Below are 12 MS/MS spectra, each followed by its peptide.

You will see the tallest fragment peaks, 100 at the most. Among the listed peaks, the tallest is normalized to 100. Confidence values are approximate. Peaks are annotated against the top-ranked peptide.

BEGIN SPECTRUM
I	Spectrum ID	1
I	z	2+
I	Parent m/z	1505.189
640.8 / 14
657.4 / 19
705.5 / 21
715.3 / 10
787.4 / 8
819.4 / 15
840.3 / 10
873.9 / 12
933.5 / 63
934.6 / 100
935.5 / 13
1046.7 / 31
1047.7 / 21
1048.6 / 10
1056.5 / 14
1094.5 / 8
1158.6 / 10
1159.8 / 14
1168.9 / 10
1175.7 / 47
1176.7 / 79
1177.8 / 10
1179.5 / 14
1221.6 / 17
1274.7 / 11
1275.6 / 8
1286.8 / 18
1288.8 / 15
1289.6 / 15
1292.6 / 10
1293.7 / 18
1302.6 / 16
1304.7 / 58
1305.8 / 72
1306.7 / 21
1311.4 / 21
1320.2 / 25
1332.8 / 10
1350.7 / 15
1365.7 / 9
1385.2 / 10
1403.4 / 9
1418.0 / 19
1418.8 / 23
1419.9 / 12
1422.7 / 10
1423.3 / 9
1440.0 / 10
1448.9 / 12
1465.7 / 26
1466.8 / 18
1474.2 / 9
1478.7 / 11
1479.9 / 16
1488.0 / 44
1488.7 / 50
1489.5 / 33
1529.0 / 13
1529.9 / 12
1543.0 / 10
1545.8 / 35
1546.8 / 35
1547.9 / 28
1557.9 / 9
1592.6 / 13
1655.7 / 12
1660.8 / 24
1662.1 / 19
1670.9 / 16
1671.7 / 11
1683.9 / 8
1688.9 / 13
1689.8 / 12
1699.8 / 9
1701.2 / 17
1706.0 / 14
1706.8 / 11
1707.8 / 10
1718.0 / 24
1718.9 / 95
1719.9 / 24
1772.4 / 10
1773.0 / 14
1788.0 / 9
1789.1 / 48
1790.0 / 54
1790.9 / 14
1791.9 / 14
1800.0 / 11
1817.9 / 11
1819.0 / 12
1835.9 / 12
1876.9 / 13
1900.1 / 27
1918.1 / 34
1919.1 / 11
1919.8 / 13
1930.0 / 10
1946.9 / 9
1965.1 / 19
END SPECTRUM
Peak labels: 705.5 y6; 819.4 y7 +N; 933.5 y8 +N; 1046.7 y9 +I; 1175.7 y10 +E; 1304.7 y11 +E; 1545.8 y13 +QI; 1660.8 y14 +D; 1718.0 y15 +G; 1789.1 y16 +A; 657.4 b5; 1221.6 b10; 1292.6 b11 +A; 1706.0 b15; 1158.6 y10-NH3; 787.4 b6-NH3; 1274.7 b11-H2O; 1688.9 b15-NH3; 1946.9 b17-NH3; 1047.7 y9 13C; 1546.8 y13 13C; 1689.8 b15-NH3 13C; 1706.8 b15 13C; 1790.0 y16 13C
Candidate sequences:
1. NQEWVFSSDQAGDQIEEINNQMLASR, 90%
Modifications: none; Monoisotopic mass: 3008.3570 Da; Residues the ladder does not order: N1-V5, F6-Q10, Q14-I15, Q21-R26

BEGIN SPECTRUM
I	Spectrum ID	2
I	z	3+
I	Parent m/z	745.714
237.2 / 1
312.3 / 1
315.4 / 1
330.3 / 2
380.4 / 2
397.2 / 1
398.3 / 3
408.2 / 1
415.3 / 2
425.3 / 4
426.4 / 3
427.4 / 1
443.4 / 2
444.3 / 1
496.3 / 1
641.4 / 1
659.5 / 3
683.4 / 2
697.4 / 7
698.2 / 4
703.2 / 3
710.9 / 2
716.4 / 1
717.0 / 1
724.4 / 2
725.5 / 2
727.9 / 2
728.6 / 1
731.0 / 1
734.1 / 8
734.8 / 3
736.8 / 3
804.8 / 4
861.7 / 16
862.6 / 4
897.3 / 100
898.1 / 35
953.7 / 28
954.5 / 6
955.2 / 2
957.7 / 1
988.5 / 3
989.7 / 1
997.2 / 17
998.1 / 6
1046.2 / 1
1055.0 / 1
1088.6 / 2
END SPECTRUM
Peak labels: 804.8 y15++; 861.7 y16++ +N; 953.7 y18++ +IA; 997.2 y19++ +S; 703.2 y20+++ +N; 897.3 y17++ or b18++
Candidate sequences:
1. AGNSIANIEASSYALDNTKPAK, 90%
Modifications: none; Monoisotopic mass: 2234.1179 Da; Residues the ladder does not order: A1-G2, I5-A6, I8-K22

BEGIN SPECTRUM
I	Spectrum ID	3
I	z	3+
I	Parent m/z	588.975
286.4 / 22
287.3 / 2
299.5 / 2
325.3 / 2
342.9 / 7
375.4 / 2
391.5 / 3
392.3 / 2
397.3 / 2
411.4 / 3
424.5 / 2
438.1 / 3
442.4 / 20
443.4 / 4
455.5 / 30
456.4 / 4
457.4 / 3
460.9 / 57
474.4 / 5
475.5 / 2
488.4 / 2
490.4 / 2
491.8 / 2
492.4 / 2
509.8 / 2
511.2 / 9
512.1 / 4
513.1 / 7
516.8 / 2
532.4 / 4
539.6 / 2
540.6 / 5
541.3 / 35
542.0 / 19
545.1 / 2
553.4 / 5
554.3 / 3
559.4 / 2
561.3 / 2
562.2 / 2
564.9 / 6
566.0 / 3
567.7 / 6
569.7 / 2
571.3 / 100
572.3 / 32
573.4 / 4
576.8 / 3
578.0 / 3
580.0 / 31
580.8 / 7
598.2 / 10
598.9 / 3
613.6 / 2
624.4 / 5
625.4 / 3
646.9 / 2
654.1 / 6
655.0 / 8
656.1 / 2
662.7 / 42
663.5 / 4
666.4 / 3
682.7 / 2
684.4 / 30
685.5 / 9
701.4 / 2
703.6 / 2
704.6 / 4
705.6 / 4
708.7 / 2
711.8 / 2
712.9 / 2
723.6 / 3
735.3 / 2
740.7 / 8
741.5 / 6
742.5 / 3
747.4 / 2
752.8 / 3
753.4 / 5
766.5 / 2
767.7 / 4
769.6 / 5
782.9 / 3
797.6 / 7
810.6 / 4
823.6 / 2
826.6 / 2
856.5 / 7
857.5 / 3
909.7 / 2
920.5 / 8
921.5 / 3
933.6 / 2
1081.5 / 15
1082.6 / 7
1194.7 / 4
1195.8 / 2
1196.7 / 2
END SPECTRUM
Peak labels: 474.4 y4; 909.7 y8; 455.5 y8++; 662.7 y12++; 442.4 b5; 856.5 b9; 541.3 b11++ or y10++; 571.3 y5 or b6; 598.2 y11++ or b12++; 684.4 y6 or b7; 1081.5 b11 or y10; 443.4 b5 13C; 475.5 y4 13C; 857.5 b9 13C
Candidate sequences:
1. GDLGVEIGDPQLPAQQK, 99%
Modifications: none; Monoisotopic mass: 1763.9054 Da; Residues the ladder does not order: G1-V5, E6-D9, P10-P13, A14-K17

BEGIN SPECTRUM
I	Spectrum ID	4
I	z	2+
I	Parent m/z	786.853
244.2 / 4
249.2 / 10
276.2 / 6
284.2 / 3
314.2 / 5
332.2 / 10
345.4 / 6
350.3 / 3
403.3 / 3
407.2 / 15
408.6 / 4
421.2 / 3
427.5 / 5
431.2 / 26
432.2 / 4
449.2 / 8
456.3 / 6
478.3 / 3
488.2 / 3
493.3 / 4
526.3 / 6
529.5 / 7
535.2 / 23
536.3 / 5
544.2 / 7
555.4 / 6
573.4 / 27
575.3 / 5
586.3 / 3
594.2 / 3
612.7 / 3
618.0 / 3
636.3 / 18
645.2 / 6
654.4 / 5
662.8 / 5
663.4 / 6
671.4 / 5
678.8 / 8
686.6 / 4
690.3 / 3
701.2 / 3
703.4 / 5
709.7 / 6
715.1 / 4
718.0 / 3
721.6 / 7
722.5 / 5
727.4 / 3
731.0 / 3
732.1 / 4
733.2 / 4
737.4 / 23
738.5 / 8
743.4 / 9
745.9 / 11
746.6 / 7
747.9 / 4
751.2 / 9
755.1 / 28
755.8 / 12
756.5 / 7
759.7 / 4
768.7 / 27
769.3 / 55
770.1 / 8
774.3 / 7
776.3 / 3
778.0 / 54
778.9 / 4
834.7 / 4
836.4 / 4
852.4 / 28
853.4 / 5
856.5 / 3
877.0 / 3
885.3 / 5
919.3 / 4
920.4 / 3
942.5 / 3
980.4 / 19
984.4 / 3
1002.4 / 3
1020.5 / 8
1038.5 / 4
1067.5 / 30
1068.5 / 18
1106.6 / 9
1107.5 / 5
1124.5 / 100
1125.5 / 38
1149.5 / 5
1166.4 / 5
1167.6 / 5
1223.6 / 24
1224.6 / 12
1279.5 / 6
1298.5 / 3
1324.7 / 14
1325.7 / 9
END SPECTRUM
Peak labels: 276.2 y2 +TR; 407.2 y3 +M; 535.2 y5 +GA; 636.3 y6 +T; 737.4 y7 +T; 852.4 y8 +D; 980.4 y9 +Q; 1067.5 y10 +S; 1124.5 y11 +G; 1223.6 y12 +V; 1324.7 y13 +T; 249.2 b2 +M(+15.99)T; 350.3 b3 +T; 449.2 b4 +V; 836.4 b8; 1038.5 b10 +TT; 1166.4 b12 +GA; 1106.6 y11-H2O; 332.2 b3-H2O; 431.2 b4-H2O; 488.2 b5-H2O; 575.3 b6-H2O; 703.4 b7-H2O; 919.3 b9-H2O; 1020.5 b10-H2O; 1149.5 b12-NH3; 1279.5 b13-H2O; 421.2 a4; 778.0 prec-H2O++; 432.2 b4-H2O 13C; 536.3 y5 13C; 738.5 y7 13C; 853.4 y8 13C; 1068.5 y10 13C; 1125.5 y11 13C; 1167.6 b12 13C; 1224.6 y12 13C; 1325.7 y13 13C
Candidate sequences:
1. M(+15.99)TTVGSQDTTGAMTR, 99%
Modifications: oxidation on M1; Monoisotopic mass: 1571.6920 Da; Residues the ladder does not order: M1-T2, G11-A12, T14-R15

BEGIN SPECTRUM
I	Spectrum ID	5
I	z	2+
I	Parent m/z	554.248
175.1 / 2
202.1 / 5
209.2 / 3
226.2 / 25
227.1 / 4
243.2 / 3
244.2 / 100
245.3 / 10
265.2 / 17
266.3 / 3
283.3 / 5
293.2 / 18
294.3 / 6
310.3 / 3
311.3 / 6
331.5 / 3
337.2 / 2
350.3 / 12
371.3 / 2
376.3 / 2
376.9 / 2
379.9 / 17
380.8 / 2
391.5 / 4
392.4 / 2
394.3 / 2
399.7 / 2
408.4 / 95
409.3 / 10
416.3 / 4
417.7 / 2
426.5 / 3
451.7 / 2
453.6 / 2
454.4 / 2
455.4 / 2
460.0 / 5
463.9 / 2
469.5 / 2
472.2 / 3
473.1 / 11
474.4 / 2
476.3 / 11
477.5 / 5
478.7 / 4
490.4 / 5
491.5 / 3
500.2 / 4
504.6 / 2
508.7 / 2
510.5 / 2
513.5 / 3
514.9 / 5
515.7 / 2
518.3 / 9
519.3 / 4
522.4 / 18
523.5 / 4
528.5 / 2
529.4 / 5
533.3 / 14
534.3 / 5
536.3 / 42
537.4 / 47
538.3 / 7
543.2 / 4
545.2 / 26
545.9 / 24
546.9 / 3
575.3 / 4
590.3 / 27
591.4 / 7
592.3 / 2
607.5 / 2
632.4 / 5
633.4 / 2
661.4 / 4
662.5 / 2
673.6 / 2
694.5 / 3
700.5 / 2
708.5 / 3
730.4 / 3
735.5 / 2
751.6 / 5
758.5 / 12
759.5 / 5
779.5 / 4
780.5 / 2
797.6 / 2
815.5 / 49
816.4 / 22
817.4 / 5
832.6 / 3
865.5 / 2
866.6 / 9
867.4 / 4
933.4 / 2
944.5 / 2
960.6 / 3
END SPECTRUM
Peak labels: 476.3 y4; 533.3 y5 +G; 590.3 y6 +G; 661.4 y7 +A; 758.5 y8 +P; 379.9 y8++; 815.5 y9 +G; 408.4 y9++; 944.5 y10 +E; 473.1 y10++; 293.2 b2 +YE; 350.3 b3 +G; 518.3 b5 +PA; 575.3 b6 +G; 632.4 b7 +G; 933.4 b10 +PGM(+15.99); 500.2 b5-H2O; 265.2 a2; 545.2 prec-H2O++; 477.5 y4 13C; 519.3 b5 13C; 534.3 y5 13C; 591.4 y6 13C; 633.4 b7 13C; 759.5 y8 13C; 816.4 y9 13C
Candidate sequences:
1. YEGPAGGPGM(+15.99)R, 98%
Modifications: oxidation on M10; Monoisotopic mass: 1106.4815 Da; Residues the ladder does not order: P8-M10

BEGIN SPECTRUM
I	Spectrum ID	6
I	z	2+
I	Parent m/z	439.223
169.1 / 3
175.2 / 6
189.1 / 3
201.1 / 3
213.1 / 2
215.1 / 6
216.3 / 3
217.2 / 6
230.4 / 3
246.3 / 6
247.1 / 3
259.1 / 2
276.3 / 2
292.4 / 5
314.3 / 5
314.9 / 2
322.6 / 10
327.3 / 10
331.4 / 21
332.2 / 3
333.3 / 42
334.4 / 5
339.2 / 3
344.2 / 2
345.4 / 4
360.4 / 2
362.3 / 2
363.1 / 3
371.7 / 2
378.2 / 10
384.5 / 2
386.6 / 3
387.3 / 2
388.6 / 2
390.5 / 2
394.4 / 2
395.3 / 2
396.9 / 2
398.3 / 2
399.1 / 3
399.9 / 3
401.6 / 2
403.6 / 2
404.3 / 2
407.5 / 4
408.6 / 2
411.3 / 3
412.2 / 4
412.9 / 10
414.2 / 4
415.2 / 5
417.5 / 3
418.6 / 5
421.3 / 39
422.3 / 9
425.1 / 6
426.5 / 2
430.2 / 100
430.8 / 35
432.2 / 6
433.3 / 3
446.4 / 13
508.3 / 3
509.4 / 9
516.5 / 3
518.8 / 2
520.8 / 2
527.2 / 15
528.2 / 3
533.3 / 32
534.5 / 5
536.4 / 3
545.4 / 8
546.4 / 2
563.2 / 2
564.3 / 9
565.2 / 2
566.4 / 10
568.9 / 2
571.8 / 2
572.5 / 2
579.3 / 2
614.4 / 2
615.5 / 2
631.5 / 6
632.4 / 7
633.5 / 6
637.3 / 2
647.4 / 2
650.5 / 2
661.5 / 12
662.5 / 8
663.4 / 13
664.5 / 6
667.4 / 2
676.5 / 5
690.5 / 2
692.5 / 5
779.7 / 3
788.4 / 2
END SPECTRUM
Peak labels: 175.2 y1 +R; 246.3 y2 +A; 333.3 y3 +S; 446.4 y4 +I; 533.3 y5 +S; 661.5 y6 +Q; 331.4 y6++; 217.2 b2 +DT; 432.2 b4 +QS; 545.4 b5 +I; 632.4 b6 +S; 327.3 b3-H2O; 414.2 b4-H2O; 415.2 b4-NH3; 614.4 b6-H2O; 430.2 prec-H2O++; 534.5 y5 13C; 546.4 b5 13C
Candidate sequences:
1. DTQSISAR, 99%
Modifications: none; Monoisotopic mass: 876.4301 Da; Residues the ladder does not order: D1-T2

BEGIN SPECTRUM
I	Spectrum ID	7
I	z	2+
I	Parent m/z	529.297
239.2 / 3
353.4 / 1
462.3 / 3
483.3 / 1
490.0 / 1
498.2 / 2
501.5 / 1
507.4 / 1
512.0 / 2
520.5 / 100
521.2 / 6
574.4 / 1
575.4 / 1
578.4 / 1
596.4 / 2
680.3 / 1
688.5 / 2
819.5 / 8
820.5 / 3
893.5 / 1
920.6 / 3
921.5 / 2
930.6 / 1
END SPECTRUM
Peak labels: 462.3 y4; 688.5 y6 +LL; 819.5 y7 +M; 920.6 y8 +T; 239.2 b2 +HT; 596.4 b5 +MLL; 893.5 b8-H2O; 520.5 prec-H2O++; 820.5 y7 13C; 921.5 y8 13C
Candidate sequences:
1. HTMLLPAFK, 99%
Modifications: none; Monoisotopic mass: 1056.5790 Da; Residues the ladder does not order: P6-K9

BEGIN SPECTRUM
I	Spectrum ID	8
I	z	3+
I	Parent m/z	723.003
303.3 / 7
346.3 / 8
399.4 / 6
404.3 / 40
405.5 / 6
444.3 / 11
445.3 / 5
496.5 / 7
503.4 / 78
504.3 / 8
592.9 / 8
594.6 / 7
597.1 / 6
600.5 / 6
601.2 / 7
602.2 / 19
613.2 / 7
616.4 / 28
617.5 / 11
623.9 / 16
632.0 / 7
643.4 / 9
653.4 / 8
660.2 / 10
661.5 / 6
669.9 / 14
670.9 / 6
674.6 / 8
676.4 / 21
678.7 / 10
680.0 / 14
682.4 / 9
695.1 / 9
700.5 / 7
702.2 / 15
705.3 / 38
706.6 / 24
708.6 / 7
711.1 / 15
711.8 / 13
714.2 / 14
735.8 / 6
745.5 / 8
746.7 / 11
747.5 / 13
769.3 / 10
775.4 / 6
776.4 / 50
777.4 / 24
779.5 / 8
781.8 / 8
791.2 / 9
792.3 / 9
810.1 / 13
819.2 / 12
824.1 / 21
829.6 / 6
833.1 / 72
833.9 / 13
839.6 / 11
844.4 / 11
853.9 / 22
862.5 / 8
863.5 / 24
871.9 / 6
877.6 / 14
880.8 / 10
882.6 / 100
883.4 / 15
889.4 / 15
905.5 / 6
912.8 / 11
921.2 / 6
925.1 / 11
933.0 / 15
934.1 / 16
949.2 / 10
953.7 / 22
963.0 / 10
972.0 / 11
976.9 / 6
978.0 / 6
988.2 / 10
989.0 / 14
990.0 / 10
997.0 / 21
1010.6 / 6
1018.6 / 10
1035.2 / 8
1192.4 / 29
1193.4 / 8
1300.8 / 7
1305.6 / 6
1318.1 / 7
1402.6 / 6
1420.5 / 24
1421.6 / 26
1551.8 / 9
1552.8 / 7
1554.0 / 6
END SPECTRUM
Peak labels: 303.3 y2 +QR; 404.3 y3 +T; 503.4 y4 +V; 616.4 y5 +L; 747.5 y6 +M; 862.5 y7 +D; 632.0 y11++; 746.7 y13++ +DN; 853.9 y15++ +DV; 676.4 b7; 791.2 b8 +D; 905.5 b9 +N; 1192.4 b12 +DGD; 597.1 b12++; 1305.6 b13 +L; 653.4 b13++; 1420.5 b14 +D; 711.1 b14++; 1551.8 b15 +M; 776.4 b15++; 833.1 b16++ +L; 882.6 b17++ +V; 933.0 b18++ +T; 997.0 b19++ +Q; 444.3 b5-H2O; 1402.6 b14-H2O; 824.1 b16-H2O++; 988.2 b19-H2O++; 844.4 y7-H2O or y15-H2O++; 504.3 y4 13C; 617.5 y5 13C; 1193.4 b12 13C; 1552.8 b15 13C
Candidate sequences:
1. TAAFADVDNDGDLDMLVTQR, 99%
Modifications: none; Monoisotopic mass: 2165.9899 Da; Residues the ladder does not order: T1-A5, D6-V7, D10-D12

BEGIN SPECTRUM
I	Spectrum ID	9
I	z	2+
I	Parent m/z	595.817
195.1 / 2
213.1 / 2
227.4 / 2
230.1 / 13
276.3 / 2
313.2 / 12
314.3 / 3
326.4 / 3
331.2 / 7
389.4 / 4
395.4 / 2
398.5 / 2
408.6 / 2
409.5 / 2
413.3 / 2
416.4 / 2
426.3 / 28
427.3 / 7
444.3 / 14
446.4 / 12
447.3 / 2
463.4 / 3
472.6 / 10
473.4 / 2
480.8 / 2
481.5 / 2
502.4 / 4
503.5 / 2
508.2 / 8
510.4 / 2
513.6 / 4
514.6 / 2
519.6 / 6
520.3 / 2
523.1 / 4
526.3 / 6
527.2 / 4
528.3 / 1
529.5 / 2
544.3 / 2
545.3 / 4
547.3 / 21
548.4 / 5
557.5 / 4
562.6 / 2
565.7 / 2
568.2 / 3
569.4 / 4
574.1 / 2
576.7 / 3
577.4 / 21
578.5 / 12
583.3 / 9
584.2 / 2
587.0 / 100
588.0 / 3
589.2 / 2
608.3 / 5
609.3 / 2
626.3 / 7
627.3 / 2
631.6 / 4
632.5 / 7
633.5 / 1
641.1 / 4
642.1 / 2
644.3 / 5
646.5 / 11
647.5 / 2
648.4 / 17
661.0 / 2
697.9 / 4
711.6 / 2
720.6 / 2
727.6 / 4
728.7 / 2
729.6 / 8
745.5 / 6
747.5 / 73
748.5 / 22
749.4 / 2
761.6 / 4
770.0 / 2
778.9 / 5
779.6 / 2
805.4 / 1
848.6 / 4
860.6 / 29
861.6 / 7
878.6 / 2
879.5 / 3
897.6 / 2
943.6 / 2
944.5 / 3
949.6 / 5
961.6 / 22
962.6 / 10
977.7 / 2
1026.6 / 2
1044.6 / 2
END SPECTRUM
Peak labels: 276.3 y2 +EK; 389.4 y3 +L; 446.4 y4 +G; 547.3 y5 +T; 646.5 y6 +V; 747.5 y7 +T; 860.6 y8 +I; 961.6 y9 +T; 230.1 b2 +ND; 331.2 b3 +T; 444.3 b4 +I; 545.3 b5 +T; 644.3 b6 +V; 745.5 b7 +T; 1044.6 b10 +GLE; 729.6 y7-H2O; 943.6 y9-H2O; 472.6 y9-H2O++; 313.2 b3-H2O; 426.3 b4-H2O; 626.3 b6-H2O; 897.6 b9-H2O; 587.0 prec-H2O++; 447.3 y4 13C; 548.4 y5 13C; 627.3 b6-H2O 13C; 647.5 y6 13C; 748.5 y7 13C; 861.6 y8 13C; 962.6 y9 13C
Candidate sequences:
1. NDTITVTGLEK, 99%
Modifications: none; Monoisotopic mass: 1189.6190 Da; Residues the ladder does not order: N1-D2

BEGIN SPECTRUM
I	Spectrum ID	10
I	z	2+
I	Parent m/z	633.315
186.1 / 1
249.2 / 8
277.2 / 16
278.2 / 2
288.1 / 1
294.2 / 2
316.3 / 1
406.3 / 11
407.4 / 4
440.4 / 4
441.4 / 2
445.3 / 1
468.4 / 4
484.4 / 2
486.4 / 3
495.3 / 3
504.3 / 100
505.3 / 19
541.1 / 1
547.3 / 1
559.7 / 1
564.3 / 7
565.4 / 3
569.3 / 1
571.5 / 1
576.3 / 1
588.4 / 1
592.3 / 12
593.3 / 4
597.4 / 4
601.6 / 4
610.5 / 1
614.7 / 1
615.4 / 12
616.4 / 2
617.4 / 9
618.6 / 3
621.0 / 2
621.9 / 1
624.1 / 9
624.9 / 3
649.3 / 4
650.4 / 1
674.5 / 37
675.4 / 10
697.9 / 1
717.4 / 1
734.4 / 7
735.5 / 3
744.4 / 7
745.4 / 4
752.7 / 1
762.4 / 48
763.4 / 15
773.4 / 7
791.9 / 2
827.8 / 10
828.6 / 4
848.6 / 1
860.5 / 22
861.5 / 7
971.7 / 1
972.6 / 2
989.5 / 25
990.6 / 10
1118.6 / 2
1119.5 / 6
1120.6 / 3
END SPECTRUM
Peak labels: 294.2 y2 +M(+15.99)K; 504.3 y4 +PL; 617.4 y5 +L; 674.5 y6 +G; 860.5 y7 +W; 989.5 y8 +E; 495.3 y8++; 277.2 b2 +FE; 406.3 b3 +E; 592.3 b4 +W; 649.3 b5 +G; 762.4 b6 +L; 1119.5 b9 +PLM(+15.99); 744.4 b6-H2O; 249.2 a2; 564.3 a4; 734.4 a6; 624.1 prec-H2O++; 505.3 y4 13C; 593.3 b4 13C; 618.6 y5 13C; 650.4 b5 13C; 675.4 y6 13C; 763.4 b6 13C; 861.5 y7 13C; 990.6 y8 13C; 1120.6 b9 13C
Candidate sequences:
1. FEEWGLPLM(+15.99)K, 99%
Modifications: oxidation on M9; Monoisotopic mass: 1264.6162 Da; Residues the ladder does not order: F1-E2, P7-L8

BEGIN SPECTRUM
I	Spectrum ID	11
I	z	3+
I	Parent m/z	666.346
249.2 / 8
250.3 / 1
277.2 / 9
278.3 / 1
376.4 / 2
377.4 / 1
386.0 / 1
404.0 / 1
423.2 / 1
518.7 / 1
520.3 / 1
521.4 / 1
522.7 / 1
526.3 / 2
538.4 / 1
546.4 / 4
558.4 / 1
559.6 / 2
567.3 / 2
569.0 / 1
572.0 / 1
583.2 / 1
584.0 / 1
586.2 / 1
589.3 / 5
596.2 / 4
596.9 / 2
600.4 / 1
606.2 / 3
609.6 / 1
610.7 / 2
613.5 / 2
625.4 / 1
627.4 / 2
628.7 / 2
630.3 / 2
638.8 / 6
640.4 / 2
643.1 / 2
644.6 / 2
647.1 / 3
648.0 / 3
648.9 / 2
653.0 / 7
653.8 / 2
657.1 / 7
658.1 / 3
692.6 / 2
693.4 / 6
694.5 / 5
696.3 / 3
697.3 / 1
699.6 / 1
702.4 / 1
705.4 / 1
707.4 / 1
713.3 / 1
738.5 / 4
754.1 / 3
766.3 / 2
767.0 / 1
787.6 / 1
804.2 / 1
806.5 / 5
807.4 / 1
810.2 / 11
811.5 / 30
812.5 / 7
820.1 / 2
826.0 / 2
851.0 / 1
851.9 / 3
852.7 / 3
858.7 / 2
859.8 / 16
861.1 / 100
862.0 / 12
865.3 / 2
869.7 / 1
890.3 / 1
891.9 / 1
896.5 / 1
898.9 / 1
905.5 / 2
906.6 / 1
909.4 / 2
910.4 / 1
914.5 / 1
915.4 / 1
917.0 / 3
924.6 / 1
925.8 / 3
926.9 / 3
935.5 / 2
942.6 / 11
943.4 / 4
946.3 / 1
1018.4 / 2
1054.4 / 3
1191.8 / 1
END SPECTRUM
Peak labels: 546.4 y5; 693.4 y6 +F; 806.5 y7 +L; 647.1 y11++; 696.3 y12++ +V; 754.1 y13++ +D; 811.5 y14++ +D; 861.1 y15++ +V; 942.6 y16++ +Y; 277.2 b2 +LY; 606.2 b5 +VDD; 596.2 b10++; 653.0 b11++ +L; 249.2 a2; 807.4 y7 13C
Candidate sequences:
1. LYVDDVDNKELFTNAIK, 99%
Modifications: none; Monoisotopic mass: 1996.0153 Da; Residues the ladder does not order: D7-E10, T13-K17

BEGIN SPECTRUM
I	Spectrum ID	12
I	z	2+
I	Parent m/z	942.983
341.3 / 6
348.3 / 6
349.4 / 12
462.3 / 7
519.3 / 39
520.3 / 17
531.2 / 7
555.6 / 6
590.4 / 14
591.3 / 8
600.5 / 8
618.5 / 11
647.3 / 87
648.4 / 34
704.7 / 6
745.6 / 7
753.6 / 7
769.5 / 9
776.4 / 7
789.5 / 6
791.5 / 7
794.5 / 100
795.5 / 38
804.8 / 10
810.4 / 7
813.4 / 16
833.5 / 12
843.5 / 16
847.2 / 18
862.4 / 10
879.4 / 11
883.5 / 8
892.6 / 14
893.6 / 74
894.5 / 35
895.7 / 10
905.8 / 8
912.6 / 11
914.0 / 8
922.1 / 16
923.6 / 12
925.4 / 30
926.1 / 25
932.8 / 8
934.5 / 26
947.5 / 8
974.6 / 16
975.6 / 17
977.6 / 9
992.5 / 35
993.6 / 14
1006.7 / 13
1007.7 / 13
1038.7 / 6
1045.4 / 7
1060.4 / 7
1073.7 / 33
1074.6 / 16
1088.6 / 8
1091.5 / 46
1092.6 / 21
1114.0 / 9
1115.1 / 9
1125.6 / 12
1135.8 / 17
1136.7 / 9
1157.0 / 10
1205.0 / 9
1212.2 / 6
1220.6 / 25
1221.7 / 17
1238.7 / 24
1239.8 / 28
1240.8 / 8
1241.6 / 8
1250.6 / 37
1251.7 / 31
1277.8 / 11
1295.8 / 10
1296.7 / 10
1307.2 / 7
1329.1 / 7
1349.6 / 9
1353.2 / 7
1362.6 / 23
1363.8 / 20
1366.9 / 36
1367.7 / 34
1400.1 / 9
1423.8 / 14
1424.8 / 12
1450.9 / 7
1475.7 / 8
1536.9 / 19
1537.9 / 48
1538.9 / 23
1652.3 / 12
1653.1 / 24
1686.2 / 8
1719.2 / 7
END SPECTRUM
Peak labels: 349.4 y3 +DSK; 462.3 y4 +I; 519.3 y5 +G; 590.4 y6 +A; 647.3 y7 +G; 794.5 y8 +F; 893.6 y9 +V; 1006.7 y10 +I; 1135.8 y11 +E; 1250.6 y12 +D; 1450.9 y14 +SL; 1537.9 y15 +S; 769.5 y15++; 348.3 b3 +SLF; 879.4 b8; 992.5 b9 +I; 1091.5 b10 +V; 1238.7 b11 +F; 1295.8 b12 +G; 1366.9 b13 +A; 1423.8 b14 +G; 1536.9 b15 +I; 776.4 y8-H2O; 974.6 b9-H2O; 1073.7 b10-H2O; 1220.6 b11-H2O; 1277.8 b12-H2O; 520.3 y5 13C; 648.4 y7 13C; 795.5 y8 13C; 894.5 y9 13C; 993.6 b9 13C; 1074.6 b10-H2O 13C; 1092.6 b10 13C; 1136.7 y11 13C; 1221.7 b11-H2O 13C; 1251.7 y12 13C; 1296.7 b12 13C; 1424.8 b14 13C; 1538.9 y15 13C
Candidate sequences:
1. SLFSSLDEIVFGAGIDSK, 99%
Modifications: none; Monoisotopic mass: 1883.9517 Da; Residues the ladder does not order: S1-F3, S5-L6, D16-K18

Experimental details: Organisms in this study: Bathymodiolus thermophilus and Bathymodiolus azoricus. Sample conditions: material: gill tissue. Peptides were produced with trypsin as the protease. The fragment scans are low resolution (about ±0.5 m/z).